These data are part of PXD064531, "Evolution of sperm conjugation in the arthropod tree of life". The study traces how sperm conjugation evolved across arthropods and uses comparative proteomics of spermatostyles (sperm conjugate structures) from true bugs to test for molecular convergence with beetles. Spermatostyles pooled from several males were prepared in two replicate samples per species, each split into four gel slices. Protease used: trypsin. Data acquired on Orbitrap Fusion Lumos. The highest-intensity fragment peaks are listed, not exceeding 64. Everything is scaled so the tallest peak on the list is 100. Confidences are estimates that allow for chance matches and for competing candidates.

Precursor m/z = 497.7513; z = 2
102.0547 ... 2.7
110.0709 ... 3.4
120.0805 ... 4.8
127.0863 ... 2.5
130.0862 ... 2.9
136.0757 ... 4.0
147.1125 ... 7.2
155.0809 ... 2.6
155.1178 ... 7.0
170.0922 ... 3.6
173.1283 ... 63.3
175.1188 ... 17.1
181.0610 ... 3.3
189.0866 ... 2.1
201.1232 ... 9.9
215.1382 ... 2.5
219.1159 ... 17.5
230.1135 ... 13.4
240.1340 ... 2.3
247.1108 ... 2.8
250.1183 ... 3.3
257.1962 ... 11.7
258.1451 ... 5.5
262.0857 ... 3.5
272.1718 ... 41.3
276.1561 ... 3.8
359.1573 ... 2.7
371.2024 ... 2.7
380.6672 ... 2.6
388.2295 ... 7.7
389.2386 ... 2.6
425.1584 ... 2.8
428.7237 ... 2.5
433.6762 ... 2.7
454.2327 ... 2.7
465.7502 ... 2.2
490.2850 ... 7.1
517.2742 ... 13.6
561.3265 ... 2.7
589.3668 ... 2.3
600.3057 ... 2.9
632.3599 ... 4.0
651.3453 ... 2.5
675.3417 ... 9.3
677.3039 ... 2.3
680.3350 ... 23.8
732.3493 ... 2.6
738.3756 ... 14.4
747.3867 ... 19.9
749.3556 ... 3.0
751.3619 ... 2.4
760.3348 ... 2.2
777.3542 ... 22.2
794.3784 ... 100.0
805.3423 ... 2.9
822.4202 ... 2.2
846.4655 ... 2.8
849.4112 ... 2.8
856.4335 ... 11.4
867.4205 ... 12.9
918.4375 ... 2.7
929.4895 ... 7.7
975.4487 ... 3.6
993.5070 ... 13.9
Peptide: SINYENVR (confidence 0.99)
Molecular formula: C42H67N13O15
Calculated mass: 993.4880 Da
Error: +0.1 ppm
Share of listed intensity explained: 47%
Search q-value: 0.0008
Fragment ions:
102.0547 ... 2.7 [imm(E)]
110.0709 ... 3.4 [unknown]
120.0805 ... 4.8 [unknown]
127.0863 ... 2.5 [unknown]
130.0862 ... 2.9 [unknown]
136.0757 ... 4.0 [imm(Y)]
147.1125 ... 7.2 [unknown]
155.0809 ... 2.6 [unknown]
155.1178 ... 7.0 [unknown]
170.0922 ... 3.6 [unknown]
173.1283 ... 63.3 [a2+]
175.1188 ... 17.1 [y1+]
181.0610 ... 3.3 [unknown]
189.0866 ... 2.1 [unknown]
201.1232 ... 9.9 [b2+]
215.1382 ... 2.5 [unknown]
219.1159 ... 17.5 [unknown]
230.1135 ... 13.4 [unknown]
240.1340 ... 2.3 [unknown]
247.1108 ... 2.8 [unknown]
250.1183 ... 3.3 [unknown]
257.1962 ... 11.7 [unknown]
258.1451 ... 5.5 [unknown]
262.0857 ... 3.5 [unknown]
272.1718 ... 41.3 [unknown]
276.1561 ... 3.8 [unknown]
359.1573 ... 2.7 [unknown]
371.2024 ... 2.7 [y3-NH3+]
380.6672 ... 2.6 [unknown]
388.2295 ... 7.7 [y3+]
389.2386 ... 2.6 [unknown]
425.1584 ... 2.8 [unknown]
428.7237 ... 2.5 [unknown]
433.6762 ... 2.7 [unknown]
454.2327 ... 2.7 [y7++]
465.7502 ... 2.2 [unknown]
490.2850 ... 7.1 [unknown]
517.2742 ... 13.6 [y4+]
561.3265 ... 2.7 [unknown]
589.3668 ... 2.3 [unknown]
600.3057 ... 2.9 [unknown]
632.3599 ... 4.0 [unknown]
651.3453 ... 2.5 [unknown]
675.3417 ... 9.3 [unknown]
677.3039 ... 2.3 [unknown]
680.3350 ... 23.8 [y5+]
732.3493 ... 2.6 [unknown]
738.3756 ... 14.4 [unknown]
747.3867 ... 19.9 [unknown]
749.3556 ... 3.0 [unknown]
751.3619 ... 2.4 [unknown]
760.3348 ... 2.2 [unknown]
777.3542 ... 22.2 [y6-NH3+]
794.3784 ... 100.0 [y6+]
805.3423 ... 2.9 [unknown]
822.4202 ... 2.2 [unknown]
846.4655 ... 2.8 [unknown]
849.4112 ... 2.8 [unknown]
856.4335 ... 11.4 [unknown]
867.4205 ... 12.9 [unknown]
918.4375 ... 2.7 [unknown]
929.4895 ... 7.7 [unknown]
975.4487 ... 3.6 [unknown]
993.5070 ... 13.9 [unknown]